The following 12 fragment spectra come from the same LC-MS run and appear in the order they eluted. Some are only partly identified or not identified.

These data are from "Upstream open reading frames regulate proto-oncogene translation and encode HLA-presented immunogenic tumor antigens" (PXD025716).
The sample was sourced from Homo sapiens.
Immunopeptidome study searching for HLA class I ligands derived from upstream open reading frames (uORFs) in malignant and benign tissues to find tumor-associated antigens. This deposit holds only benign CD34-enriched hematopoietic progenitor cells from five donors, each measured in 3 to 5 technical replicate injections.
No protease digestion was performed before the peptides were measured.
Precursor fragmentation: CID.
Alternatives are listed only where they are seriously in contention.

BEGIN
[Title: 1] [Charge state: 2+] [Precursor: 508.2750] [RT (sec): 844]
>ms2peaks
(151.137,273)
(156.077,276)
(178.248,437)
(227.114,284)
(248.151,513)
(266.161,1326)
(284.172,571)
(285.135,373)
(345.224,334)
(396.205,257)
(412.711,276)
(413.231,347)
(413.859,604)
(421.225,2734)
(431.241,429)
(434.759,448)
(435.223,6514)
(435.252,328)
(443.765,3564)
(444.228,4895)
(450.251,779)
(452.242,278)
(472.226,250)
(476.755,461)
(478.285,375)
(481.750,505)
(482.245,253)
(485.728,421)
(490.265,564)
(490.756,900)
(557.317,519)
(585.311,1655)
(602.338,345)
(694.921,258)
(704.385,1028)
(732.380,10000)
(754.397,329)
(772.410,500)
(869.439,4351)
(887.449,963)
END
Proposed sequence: SRGGNIFHK
Estimated confidence: 99%
Also possible: none in contention
Calculated monoisotopic mass: 1014.5359 Da; Error: -0.5 ppm; Protein match: Intercellular adhesion molecule 2 (ICAM2, P13598); Residues: 198-206; Observed mass: 1014.535 Da
Annotated peaks: 227.114 = b2-NH3, 266.161 = y2-H2O, 284.172 = y2, 285.135 = FH internal, 413.231 = y3-H2O, 431.241 = y3, 435.223 = b8^2+, 444.228 = a5, 472.226 = b5, 557.317 = a6, 585.311 = b6, 704.385 = a7, 732.380 = b7, 772.410 = y7, 869.439 = b8

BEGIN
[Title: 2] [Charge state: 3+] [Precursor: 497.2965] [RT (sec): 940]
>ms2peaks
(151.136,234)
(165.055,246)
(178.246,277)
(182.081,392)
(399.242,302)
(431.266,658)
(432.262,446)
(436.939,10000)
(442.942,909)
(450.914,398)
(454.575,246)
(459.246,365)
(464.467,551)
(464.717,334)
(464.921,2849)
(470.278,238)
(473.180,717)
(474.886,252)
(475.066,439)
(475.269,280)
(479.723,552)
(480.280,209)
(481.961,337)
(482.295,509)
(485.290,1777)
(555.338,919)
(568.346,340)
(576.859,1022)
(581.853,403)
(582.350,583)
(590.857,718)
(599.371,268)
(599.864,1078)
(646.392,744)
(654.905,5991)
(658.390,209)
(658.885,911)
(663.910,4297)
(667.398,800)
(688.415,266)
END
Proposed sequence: GVVRIYHRKAKY
Estimated confidence: 90%
Also possible: none in contention
Calculated monoisotopic mass: 1488.8678 Da; Error: -0.1 ppm; Protein match: Double-strand-break repair protein rad21 homolog (RAD21, O60216); Residues: 62-73; Observed mass: 1488.868 Da
Annotated peaks: 182.081 = y1, 555.338 = b9^2+, 581.853 = b10-H2O^2+, 582.350 = b10-NH3^2+, 590.857 = b10^2+, 646.392 = b11-NH3^2+, 654.905 = b11^2+, 658.885 = y10-NH3^2+, 667.398 = y10^2+, 688.415 = b6

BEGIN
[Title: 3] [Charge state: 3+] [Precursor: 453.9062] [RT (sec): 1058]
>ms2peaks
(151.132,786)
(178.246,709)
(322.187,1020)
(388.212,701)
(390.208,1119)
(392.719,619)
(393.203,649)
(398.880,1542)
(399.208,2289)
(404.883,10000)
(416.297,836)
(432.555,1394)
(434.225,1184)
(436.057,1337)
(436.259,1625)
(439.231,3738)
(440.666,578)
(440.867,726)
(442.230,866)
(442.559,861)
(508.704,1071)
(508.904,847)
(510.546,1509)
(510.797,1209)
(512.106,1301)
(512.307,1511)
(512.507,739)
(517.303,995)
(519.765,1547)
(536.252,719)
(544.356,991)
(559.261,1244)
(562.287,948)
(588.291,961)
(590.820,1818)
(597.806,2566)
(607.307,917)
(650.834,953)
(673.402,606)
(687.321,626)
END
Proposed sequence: RRNTPFHERF
Estimated confidence: 75%
Also possible: SRWEQEQIRK (10%); anything else (15%)
The evidence is split between these peptides.
Observed mass: 1358.697 Da
Annotated peaks under the best match: 322.187 = y2, 519.765 = b8^2+, 588.291 = y4, 597.806 = b9^2+

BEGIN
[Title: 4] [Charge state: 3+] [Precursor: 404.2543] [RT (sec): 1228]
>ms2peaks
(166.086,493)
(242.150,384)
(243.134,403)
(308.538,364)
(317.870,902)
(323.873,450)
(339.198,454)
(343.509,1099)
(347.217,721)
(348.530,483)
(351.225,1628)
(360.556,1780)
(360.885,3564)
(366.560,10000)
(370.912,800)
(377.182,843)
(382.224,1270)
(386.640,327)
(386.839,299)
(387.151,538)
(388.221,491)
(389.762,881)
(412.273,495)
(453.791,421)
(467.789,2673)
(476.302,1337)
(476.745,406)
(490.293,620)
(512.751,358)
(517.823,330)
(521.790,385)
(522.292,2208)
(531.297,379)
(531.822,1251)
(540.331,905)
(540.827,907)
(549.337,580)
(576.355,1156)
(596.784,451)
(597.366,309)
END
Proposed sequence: RRLRQLQQL
Estimated confidence: 90%
Also possible: none in contention
Calculated monoisotopic mass: 1209.7418 Da; Error: -0.6 ppm; Protein match: U4/U6.U5 tri-snRNP-associated protein 1 (SART1, O43290); Residues: 507-515; Observed mass: 1209.741 Da
Annotated peaks: 242.150 = y2-H2O, 243.134 = y2-NH3, 347.217 = b5-NH3^2+, 388.221 = y3, 412.273 = b6^2+, 467.789 = b7-NH3^2+, 476.302 = b7^2+, 531.822 = b8-NH3^2+, 540.331 = b8^2+, 540.827 = b8^2+ M+1

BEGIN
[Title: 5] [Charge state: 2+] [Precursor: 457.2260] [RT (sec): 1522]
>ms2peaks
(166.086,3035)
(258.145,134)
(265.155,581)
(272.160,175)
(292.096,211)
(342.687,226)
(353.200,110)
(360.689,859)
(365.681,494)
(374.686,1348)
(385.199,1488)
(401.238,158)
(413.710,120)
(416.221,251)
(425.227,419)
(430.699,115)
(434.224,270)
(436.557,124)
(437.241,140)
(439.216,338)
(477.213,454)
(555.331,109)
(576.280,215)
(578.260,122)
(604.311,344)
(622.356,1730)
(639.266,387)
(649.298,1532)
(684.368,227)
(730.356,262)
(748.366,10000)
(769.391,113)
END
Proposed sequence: SGM[+15.9949]GKTAVF
Estimated confidence: 99%
Also possible: none in contention
Calculated monoisotopic mass: 912.4375 Da; Error: -0.1 ppm; Observed mass: 912.437 Da
Annotated peaks: 166.086 = y1, 265.155 = y2, 272.160 = TAV internal, 292.096 = b3, 353.200 = y7-CH4SO^2+, 365.681 = b8-H2O^2+, 374.686 = b8^2+, 385.199 = y7^2+, 413.710 = y8^2+, 425.227 = p-CH4SO^2+, 437.241 = y4, 477.213 = b5, 578.260 = b6, 622.356 = y6, 649.298 = b7, 684.368 = b8-CH4SO, 730.356 = b8-H2O, 748.366 = b8, 769.391 = y7

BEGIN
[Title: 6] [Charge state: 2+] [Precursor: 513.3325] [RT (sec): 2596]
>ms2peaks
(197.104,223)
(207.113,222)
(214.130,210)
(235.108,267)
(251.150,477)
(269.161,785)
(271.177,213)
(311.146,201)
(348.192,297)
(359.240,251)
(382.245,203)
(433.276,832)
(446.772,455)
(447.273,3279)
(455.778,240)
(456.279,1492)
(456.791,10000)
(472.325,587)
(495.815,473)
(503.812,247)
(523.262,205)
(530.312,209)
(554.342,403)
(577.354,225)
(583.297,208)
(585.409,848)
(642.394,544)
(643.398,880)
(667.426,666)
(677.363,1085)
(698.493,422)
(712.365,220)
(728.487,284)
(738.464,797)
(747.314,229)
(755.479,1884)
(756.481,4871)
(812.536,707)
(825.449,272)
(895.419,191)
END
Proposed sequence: GRNILLARL
Estimated confidence: 99%
Also possible: none in contention
Calculated monoisotopic mass: 1024.6505 Da; Error: -0.1 ppm; Protein match: Non-receptor tyrosine-protein kinase TYK2 (TYK2, P29597); Residues: 737-745; Observed mass: 1024.650 Da
Annotated peaks: 197.104 = b2-NH3, 214.130 = b2, 269.161 = b5-NH3^2+, 271.177 = y2-NH3, 311.146 = b3-NH3, 359.240 = y3, 472.325 = y4, 554.342 = b5, 585.409 = y5, 667.426 = b6, 698.493 = y6, 738.464 = b7, 812.536 = y7

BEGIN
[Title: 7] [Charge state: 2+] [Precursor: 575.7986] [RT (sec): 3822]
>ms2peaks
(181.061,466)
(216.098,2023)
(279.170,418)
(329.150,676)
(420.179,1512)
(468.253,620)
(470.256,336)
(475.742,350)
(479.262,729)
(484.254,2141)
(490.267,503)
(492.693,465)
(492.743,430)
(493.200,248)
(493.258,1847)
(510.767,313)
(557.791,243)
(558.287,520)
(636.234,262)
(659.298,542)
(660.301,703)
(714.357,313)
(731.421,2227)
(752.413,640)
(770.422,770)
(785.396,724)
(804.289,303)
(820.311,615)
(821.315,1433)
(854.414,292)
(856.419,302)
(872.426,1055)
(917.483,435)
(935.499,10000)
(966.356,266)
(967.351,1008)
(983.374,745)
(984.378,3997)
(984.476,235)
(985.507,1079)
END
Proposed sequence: SQPKSWASLF
Estimated confidence: 99%
Also possible: none in contention
Calculated monoisotopic mass: 1149.5819 Da; Error: +0.7 ppm; Protein match: Ubiquitin carboxyl-terminal hydrolase 10 (USP10, Q14694); Residues: 337-346; Observed mass: 1149.583 Da
Annotated peaks: 216.098 = b2, 279.170 = y2, 468.253 = y8^2+, 484.254 = b9-H2O^2+, 493.258 = b9^2+, 714.357 = b6, 785.396 = b7, 854.414 = b8-H2O, 872.426 = b8, 917.483 = y8-H2O, 935.499 = y8, 985.507 = b9

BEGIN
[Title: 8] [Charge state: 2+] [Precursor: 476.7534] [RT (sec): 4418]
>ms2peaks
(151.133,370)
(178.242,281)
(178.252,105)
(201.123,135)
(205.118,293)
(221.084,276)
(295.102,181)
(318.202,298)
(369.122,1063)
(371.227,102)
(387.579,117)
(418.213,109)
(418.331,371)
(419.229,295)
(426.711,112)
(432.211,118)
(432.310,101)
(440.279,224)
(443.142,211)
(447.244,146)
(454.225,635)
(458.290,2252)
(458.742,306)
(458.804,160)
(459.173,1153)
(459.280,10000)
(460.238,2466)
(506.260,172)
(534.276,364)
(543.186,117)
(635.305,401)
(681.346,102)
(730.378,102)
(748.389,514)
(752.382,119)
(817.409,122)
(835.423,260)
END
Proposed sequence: SLAFSEISV
Estimated confidence: 80%
Also possible: TVFASELSV (10%)
The evidence is split between these peptides.
Observed mass: 951.492 Da
Annotated peaks under the best match: 201.123 = b2, 205.118 = y2, 318.202 = y3, 419.229 = b4, 447.244 = y4, 506.260 = b5, 534.276 = y5, 635.305 = b6, 681.346 = y6, 730.378 = b7-H2O, 748.389 = b7, 752.382 = y7, 817.409 = b8-H2O, 835.423 = b8

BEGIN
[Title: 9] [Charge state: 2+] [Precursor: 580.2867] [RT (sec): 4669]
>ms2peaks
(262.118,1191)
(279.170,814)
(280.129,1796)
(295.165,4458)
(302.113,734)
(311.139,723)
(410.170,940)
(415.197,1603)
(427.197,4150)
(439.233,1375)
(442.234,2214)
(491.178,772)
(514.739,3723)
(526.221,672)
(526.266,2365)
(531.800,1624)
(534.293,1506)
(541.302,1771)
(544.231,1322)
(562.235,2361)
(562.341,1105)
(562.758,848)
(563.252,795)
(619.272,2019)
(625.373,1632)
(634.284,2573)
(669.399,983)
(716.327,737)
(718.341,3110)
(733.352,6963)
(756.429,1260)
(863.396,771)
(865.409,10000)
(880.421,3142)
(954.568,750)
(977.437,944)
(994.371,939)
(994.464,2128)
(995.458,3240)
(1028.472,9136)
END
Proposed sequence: [-17.0265]-QYESKVFYL
Estimated confidence: 99%
Also possible: none in contention
Calculated monoisotopic mass: 1158.5597 Da; Error: -0.8 ppm; Observed mass: 1158.559 Da
Annotated peaks: 295.165 = y2, 311.139 = FY internal, 442.234 = y3, 491.178 = b4, 514.739 = b8^2+, 541.302 = y4, 619.272 = b5, 669.399 = y5, 718.341 = b6, 756.429 = y6, 865.409 = b7, 1028.472 = b8
Another precursor seems to contribute: QYVNEVFNF (2+, m/z 580.27): 280.129 = y2, 427.197 = y3, 526.266 = y4, 634.284 = b5, 733.352 = b6, 880.421 = b7, 994.464 = b8

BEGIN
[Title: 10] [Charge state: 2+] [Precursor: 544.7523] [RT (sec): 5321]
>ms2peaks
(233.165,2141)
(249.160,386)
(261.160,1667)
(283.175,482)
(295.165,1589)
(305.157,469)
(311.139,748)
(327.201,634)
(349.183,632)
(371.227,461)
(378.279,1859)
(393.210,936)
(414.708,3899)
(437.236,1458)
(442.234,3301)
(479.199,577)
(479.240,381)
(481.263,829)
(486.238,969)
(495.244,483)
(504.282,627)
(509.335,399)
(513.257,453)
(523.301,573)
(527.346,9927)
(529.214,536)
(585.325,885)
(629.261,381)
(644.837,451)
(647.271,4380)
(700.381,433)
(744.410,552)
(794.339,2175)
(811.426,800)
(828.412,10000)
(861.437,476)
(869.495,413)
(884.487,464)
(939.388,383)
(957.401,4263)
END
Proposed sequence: SMVDDVFYI
Estimated confidence: 90%
Also possible: none in contention
Calculated monoisotopic mass: 1087.4896 Da; Error: +0.4 ppm; Protein match: Conserved oligomeric Golgi complex subunit 4 (COG4, Q9H9E3); Residues: 449-457; Observed mass: 1087.490 Da
Annotated peaks: 295.165 = y2, 442.234 = y3, 629.261 = b6-H2O, 647.271 = b6, 794.339 = b7, 939.388 = b8-H2O, 957.401 = b8

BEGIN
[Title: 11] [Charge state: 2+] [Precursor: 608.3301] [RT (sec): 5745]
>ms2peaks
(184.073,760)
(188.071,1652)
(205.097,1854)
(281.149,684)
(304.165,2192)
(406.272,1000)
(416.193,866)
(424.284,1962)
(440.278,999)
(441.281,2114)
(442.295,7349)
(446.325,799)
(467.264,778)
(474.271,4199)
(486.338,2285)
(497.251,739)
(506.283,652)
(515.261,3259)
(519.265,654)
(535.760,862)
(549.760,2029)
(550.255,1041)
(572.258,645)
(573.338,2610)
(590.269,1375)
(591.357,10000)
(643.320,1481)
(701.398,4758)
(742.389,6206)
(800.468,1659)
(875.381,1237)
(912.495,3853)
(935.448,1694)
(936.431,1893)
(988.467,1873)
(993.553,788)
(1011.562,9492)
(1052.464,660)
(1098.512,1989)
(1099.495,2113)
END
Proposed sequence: TWGAVGAVGLVW
Estimated confidence: 99%
Also possible: none in contention
Calculated monoisotopic mass: 1214.6448 Da; Error: +0.7 ppm; Protein match: Cytochrome b-c1 complex subunit 10 (UQCR11, O14957); Residues: 23-34; Observed mass: 1214.646 Da
Annotated peaks: 205.097 = y1, 304.165 = y2, 416.193 = b4, 474.271 = y4, 497.251 = b5-H2O, 515.261 = b5, 573.338 = y5, 643.320 = b7, 701.398 = y7, 742.389 = b8, 800.468 = y8, 912.495 = b10, 993.553 = b11-H2O, 1011.562 = b11

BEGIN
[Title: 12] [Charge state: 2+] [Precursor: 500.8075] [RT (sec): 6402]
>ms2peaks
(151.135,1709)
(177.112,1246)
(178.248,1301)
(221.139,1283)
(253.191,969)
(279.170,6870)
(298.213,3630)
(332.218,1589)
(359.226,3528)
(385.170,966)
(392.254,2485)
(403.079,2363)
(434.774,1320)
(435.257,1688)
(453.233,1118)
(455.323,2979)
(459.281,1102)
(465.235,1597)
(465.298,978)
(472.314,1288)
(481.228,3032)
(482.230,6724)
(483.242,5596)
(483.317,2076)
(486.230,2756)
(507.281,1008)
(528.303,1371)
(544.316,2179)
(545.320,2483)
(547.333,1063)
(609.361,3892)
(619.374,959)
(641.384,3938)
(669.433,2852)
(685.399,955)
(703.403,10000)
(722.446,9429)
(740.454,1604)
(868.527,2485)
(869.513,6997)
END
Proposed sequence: ALLPVDIFL
Estimated confidence: 99%
Also possible: none in contention
Calculated monoisotopic mass: 999.6005 Da; Error: -0.0 ppm; Protein match: Lysosomal cobalamin transport escort protein LMBD1 (LMBRD1, Q9NUN5); Residues: 62-70; Observed mass: 999.600 Da
Annotated peaks: 279.170 = y2, 298.213 = b3, 392.254 = y3, 507.281 = y4, 609.361 = b6, 685.399 = y6-H2O, 703.403 = y6, 722.446 = b7, 869.513 = b8